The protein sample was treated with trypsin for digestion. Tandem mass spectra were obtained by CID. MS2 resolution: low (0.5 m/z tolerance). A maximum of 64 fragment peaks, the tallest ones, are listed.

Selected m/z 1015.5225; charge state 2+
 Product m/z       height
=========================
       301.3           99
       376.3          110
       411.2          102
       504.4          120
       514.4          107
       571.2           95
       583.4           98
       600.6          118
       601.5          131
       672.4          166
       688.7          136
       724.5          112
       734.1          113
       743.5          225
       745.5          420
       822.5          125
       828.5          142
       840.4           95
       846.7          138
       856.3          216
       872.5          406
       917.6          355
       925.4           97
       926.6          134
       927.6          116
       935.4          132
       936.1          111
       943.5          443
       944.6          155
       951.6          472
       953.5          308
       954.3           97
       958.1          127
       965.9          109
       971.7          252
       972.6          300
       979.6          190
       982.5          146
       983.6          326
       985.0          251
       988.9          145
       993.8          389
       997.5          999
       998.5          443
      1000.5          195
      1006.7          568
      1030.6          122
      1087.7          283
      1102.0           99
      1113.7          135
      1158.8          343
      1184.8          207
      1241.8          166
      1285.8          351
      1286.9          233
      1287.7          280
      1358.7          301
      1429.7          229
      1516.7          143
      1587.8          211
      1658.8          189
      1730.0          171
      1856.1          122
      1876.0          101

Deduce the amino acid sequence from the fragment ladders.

Precursor: m/z 1015.5225; charge: 2+; neutral mass: 2029.030 Da.

In the y series, reading runs from the C-terminus and begins at water plus a proton (19.018):
y? 745.5: +726.5 = a gap, not read here
y? 846.7: +101.2 = T
y? 917.6: +70.9 = A
y? 1030.6: +113.0 = L/I
y? 1087.7: +57.1 = G
y? 1158.8: +71.1 = A
y? 1287.7: +128.9 = E
y? 1358.7: +71.0 = A
y? 1429.7: +71.0 = A
y? 1516.7: +87.0 = S
y? 1587.8: +71.1 = A
y? 1658.8: +71.0 = A
y? 1730.0: +71.2 = A
Mass difference, last y ion to MH+: 300.0 = A with the terminal +229.16

Reading the b ions from the N-terminus, with a proton (1.007) as the start:
b1 301.3: +300.3 = A with the terminal +229.16
b? 514.4: +213.1 = a gap (could be G + R, or N + V, in either order)
b? 601.5: +87.1 = S
b? 672.4: +70.9 = A
b? 743.5: +71.1 = A
b? 872.5: +129.0 = E
b? 943.5: +71.0 = A
b? 1000.5: +57.0 = G
b? 1113.7: +113.2 = L/I
b? 1184.8: +71.1 = A
b? 1285.8: +101.0 = T
b? 1856.1: +570.3 = a gap, not read here
Going from the last b ion to the whole peptide (MH+ minus water): 155.9 = R

From these steps alone: [TMT6plex]-AAAASAAEAGLAT<570.3>R. Any L could be I.

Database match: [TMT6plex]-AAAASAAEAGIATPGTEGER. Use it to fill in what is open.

PGTEGE accounts for the 570.3 gap (calc. 570.229).
Calculated mass 2029.028 Da; observed 2029.030 Da.

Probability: 0.99
Matched peaks: 301.3 b1; 514.4 b4; 583.4 b5-H2O; 601.5 b5; 672.4 b6; 743.5 b7; 745.5 y7; 828.5 y8-H2O; 846.7 y8; 872.5 b8; 917.6 y9; 943.5 b9; 944.6 b9 M+1; 982.5 b10-H2O; 1000.5 b10; 1006.7 precursor-H2O++; 1030.6 y10; 1087.7 y11; 1113.7 b11; 1158.8 y12; 1184.8 b12; 1285.8 b13; 1286.9 b13 M+1; 1287.7 y13; 1358.7 y14; 1429.7 y15; 1516.7 y16; 1587.8 y17; 1658.8 y18; 1730.0 y19; 1856.1 b19